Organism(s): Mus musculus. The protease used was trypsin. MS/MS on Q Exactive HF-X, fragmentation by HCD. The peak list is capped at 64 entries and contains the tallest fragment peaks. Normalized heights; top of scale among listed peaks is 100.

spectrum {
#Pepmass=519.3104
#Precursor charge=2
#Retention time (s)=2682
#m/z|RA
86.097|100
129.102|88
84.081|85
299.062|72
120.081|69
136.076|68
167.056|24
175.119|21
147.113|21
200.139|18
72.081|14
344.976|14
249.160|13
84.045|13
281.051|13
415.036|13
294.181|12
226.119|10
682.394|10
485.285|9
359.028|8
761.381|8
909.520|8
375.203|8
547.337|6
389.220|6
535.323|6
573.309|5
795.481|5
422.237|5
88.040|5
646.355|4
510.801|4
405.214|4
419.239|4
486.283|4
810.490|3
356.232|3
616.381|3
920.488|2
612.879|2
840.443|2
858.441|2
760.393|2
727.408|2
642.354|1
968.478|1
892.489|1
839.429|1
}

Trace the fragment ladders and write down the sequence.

The neutral mass is 1036.606 Da for the 2+ precursor at m/z 519.3104.

Series: y; read from: C-terminus; start: water plus a proton (19.018):
y1 147.113: +128.095 = K
y2 294.181: +147.068 = F
y3 422.237: +128.056 = Q
y4 535.323: +113.086 = L/I
y5 682.394: +147.071 = F
y6 795.481: +113.087 = L/I
y7 909.520: +114.039 = N
The whole peptide (MH+) lies 128.09 above the last y ion, matching K

For the b series, read from the N-terminus and start from a proton (1.007):
b 356.232: +355.225 = a stretch that the mass alone does not identify
b 616.381: +260.149 = a gap that may be F + L/I (this step gives no order)
Remainder from the last b ion to MH+ minus water: 403.22 = a stretch that the mass alone does not identify

Match = KNIFLQFK, mass (calc.) = 1036.607 Da. These steps cannot tell L from I.

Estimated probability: 0.99
Matched peaks: 86.097 = Imm-L/I, 129.102 = y1-H2O, 84.081 = Imm-K-NH3, 120.081 = Imm-F, 147.113 = y1, 84.045 = Imm-Q-NH3, 294.181 = y2, 226.119 = b2-NH3, 682.394 = y5, 485.285 = b4-H2O, 909.520 = y7, 375.203 = NIF internal, 389.220 = FLQ internal, 535.323 = y4, 795.481 = y6, 422.237 = y3, 510.801 = prec-NH3++, 405.214 = y3-NH3, 356.232 = b3, 616.381 = b5, 727.408 = b6-NH3, 892.489 = y7-NH3